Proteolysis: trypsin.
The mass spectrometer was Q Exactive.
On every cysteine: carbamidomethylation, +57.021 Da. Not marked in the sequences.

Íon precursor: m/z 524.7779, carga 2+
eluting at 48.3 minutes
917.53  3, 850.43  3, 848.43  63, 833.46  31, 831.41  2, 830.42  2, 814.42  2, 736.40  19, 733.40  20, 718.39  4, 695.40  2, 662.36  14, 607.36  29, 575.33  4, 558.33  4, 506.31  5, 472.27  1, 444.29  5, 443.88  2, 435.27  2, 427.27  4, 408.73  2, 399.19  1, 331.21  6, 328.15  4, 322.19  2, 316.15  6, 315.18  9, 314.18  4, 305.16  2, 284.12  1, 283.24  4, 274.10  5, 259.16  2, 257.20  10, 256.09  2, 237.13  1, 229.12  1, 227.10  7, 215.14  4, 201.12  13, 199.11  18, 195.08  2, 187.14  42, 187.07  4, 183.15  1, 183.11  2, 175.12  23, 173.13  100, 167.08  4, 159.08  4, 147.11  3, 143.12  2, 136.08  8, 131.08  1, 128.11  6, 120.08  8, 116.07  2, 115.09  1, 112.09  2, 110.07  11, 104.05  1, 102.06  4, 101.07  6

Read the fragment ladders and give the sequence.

The precursor ion at m/z 524.7779 carries charge 2+, so its neutral mass is 1047.541 Da.

Series: y; read from: C-terminus; start: water plus a proton (19.018):
y1 175.12: +156.10 = R
y? 331.21: +156.09 = a gap consistent with R, or G + V
y? 444.29: +113.08 = L/I
y? 575.33: +131.04 = M
y? 662.36: +87.03 = S
y? 733.40: +71.04 = A
y? 848.43: +115.03 = D
Mass difference, last y ion to MH+: 200.12 = a gap consistent with L/I + S, or T + V

b series read N-terminus first; origin at a proton (1.007):
b2 201.12: +200.11 = a gap consistent with L/I + S, or T + V
b3 316.15: +115.03 = D

Putting the steps together: {200.11}DASML{156.09}R. This is not a full sequence. L = Leu or Ile.

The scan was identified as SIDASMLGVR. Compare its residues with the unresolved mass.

SI weighs 200.116, for the gap of 200.11.
GV weighs 156.090, for the gap of 156.09.
Its calculated mass is 1047.538 Da, and the precursor gives 1047.541.

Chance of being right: 0.99
Annotated peaks:
175.12	y1
331.21	y3
444.29	y4
575.33	y5
662.36	y6
733.40	y7
848.43	y8
201.12	b2
316.15	b3
314.18	y3-NH3
427.27	y4-NH3
830.42	y8-H2O
831.41	y8-NH3
183.11	b2-H2O
173.13	a2
131.08	internal AS-CO
159.08	internal AS
187.07	internal DA
229.12	internal ID
256.09	internal DAS-H2O
274.10	internal DAS
104.05	M immonium
112.09	R-NH3 immonium
Probably mixed in: TIPETAIFR/2 at m/z 524.30, with b2 215.14, y2 322.19, y3 435.27, y4 506.31, y5 607.36, y6 736.40, y7 833.46